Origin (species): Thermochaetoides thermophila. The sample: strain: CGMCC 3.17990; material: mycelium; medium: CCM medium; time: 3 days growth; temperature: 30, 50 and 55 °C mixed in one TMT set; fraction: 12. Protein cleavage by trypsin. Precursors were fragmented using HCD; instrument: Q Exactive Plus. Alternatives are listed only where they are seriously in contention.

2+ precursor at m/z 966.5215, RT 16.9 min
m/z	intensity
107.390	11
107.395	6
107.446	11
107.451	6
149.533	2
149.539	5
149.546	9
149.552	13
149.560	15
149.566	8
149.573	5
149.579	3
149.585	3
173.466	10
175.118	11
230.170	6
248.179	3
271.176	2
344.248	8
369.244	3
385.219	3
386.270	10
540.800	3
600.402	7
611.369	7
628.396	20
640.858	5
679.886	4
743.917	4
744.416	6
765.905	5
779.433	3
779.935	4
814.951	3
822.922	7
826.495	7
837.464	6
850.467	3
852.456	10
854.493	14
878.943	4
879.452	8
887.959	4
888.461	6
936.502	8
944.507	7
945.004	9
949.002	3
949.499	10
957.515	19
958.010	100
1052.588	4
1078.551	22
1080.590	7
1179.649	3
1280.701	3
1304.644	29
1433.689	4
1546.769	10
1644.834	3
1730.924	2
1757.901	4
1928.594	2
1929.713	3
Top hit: [+229.1629]-RIEPEPEVTYSNLR [99%]
Modifications: a TMT 6/10/11-plex tag on the N-terminus | Theoretical neutral mass: 1931.0315 Da | Error: -1.6 ppm | Matched intensity: 60% | Bond coverage: 10 of 13 | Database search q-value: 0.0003 | Protein match: Glucanase (CTHT_0045780, G0S9G3) | Location: 392-405 | Organism: Chaetomium thermophilum
Assigned peaks: {"175.118": "y1", "852.456": "y7", "1078.551": "y9", "1304.644": "y11", "1433.689": "y12", "1546.769": "y13", "386.270": "b1", "628.396": "b3", "854.493": "b5", "1080.590": "b7", "540.800": "b7++", "1179.649": "b8", "1280.701": "b9", "640.858": "b9++", "765.905": "b11++", "1644.834": "b12", "822.922": "b12++", "271.176": "y2-NH3", "385.219": "y3-NH3", "611.369": "b3-NH3", "837.464": "b5-NH3", "600.402": "a3", "826.495": "a5", "1052.588": "a7", "957.515": "prec-H2O++", "958.010": "prec-NH3++", "230.170": "intact tag"}